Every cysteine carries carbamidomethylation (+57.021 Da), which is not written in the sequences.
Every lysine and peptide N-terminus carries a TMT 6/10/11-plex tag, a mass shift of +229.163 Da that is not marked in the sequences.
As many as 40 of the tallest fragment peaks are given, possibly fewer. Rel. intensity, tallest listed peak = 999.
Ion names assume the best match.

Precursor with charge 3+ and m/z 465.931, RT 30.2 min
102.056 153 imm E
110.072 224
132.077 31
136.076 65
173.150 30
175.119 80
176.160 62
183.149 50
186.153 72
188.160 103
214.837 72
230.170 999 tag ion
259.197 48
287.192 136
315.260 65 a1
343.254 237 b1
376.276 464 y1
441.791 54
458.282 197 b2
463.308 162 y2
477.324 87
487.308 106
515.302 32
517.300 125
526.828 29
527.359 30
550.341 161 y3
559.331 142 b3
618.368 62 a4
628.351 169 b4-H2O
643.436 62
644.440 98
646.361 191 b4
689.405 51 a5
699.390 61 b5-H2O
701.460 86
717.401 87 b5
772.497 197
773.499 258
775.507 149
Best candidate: IDTSAESSK
Chance of being right: 99%
Modifications: only the fixed ones | Elemental formula: C53[13C]8H104N12[15N]2O22 | Explained intensity: 58% | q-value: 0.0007 | Organism: Mus musculus | Precursor neutral mass: 1394.771 Da

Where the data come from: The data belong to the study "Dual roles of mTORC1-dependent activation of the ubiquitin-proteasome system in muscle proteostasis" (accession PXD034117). The sample comes from Mus musculus. The sample: material: skeletal muscle. The proteins had been digested by trypsin. The data come from Q Exactive HF.